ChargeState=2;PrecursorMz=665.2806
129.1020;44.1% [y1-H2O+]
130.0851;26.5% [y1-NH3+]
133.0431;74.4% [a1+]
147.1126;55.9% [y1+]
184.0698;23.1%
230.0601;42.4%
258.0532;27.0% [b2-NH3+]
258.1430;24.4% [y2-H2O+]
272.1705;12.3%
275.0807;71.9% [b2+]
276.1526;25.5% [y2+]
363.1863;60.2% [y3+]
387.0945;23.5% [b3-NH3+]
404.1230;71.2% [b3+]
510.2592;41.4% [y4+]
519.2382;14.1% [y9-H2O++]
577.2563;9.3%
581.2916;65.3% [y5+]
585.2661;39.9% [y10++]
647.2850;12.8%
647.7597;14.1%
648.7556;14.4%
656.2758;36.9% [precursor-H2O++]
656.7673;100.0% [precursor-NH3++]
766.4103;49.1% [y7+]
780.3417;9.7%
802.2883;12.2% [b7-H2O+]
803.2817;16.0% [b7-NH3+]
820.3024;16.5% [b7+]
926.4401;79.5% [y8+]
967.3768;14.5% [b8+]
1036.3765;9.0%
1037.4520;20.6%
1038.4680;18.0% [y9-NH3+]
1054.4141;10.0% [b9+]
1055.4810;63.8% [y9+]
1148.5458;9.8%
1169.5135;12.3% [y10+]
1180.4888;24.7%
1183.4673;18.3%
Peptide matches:
#1 C(+57.02)NEC(+57.02)GKAFSEK (confident)
PTMs: carbamidomethylation on C1 and carbamidomethylation on C4; Monoisotopic mass: 1328.5489 Da; Error: -1.7 ppm; Matched intensity: 83%; Order not fixed by the main ion series: G5-K6

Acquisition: Sample conditions: run type: standard. Fragmentation | HCD. No biological sample was used; the peptides were synthesised.